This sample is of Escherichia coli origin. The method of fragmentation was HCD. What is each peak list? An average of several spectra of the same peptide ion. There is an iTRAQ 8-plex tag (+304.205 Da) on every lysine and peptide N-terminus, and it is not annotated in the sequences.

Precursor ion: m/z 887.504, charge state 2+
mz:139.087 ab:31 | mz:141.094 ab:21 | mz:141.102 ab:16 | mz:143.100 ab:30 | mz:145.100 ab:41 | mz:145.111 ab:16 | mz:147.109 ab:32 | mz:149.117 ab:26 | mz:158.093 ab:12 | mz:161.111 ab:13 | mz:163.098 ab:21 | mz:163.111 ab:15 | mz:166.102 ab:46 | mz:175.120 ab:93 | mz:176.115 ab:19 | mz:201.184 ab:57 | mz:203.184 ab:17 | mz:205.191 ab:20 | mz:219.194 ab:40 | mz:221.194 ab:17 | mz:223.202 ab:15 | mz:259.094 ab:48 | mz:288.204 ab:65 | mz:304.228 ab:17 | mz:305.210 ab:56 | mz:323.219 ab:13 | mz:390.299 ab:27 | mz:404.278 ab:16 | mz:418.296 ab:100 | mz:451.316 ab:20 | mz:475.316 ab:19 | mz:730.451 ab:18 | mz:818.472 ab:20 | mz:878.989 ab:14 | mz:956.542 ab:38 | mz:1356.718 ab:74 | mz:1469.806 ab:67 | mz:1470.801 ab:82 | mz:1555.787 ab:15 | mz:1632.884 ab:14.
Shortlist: {"IGTNQPEVLTEIR": "confident"}
Formula: C70[13C]7H132N21[15N]O25
Calculated monoisotopic mass: 1772.9939 Da
Share of listed intensity explained: 52%
From protein: Quinone-dependent D-lactate dehydrogenase (dld, P06149)
Position in protein: 281-293
Protein's organism: Escherichia coli
Residues the ladder does not order: T3-Q5, P6-E7, V8-E11
Ions assigned: 158.093 = y1-NH3, 175.120 = y1, 288.204 = y2, 305.210 = whole tag, 390.299 = a1, 418.296 = b1, 475.316 = b2, 730.451 = y6, 818.472 = b5, 878.989 = parent-NH3++, 956.542 = y8, 1356.718 = y12, 1469.806 = b11-NH3, 1470.801 = b11-NH3 isotope